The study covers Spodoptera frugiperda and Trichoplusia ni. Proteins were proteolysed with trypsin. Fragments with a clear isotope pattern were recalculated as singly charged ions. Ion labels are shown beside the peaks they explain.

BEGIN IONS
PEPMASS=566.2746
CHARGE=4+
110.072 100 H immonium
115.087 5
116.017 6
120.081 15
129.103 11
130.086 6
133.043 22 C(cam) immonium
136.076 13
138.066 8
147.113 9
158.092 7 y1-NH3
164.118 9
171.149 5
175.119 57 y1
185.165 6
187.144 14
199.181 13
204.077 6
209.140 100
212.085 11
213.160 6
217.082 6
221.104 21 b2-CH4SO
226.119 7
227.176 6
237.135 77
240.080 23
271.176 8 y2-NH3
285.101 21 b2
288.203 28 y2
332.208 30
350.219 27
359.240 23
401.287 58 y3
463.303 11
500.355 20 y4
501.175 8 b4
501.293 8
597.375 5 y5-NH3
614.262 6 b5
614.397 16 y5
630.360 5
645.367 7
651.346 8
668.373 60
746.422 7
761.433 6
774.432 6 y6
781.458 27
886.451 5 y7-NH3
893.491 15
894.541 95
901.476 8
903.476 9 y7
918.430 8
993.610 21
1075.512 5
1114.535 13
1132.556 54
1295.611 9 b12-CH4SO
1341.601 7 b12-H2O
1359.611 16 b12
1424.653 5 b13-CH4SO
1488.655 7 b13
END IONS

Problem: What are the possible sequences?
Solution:
#1 M[Oxidation]HTDLAAHLHTDEC[Carbamidomethyl]NVLIR, probability 0.99

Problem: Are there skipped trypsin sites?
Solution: Missed sites: 0.

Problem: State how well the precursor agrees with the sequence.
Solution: The expected m/z is 566.2743, making the error +0.5 ppm.

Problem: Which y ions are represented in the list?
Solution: y1, y2, y3, y4, y5, y6 and y7.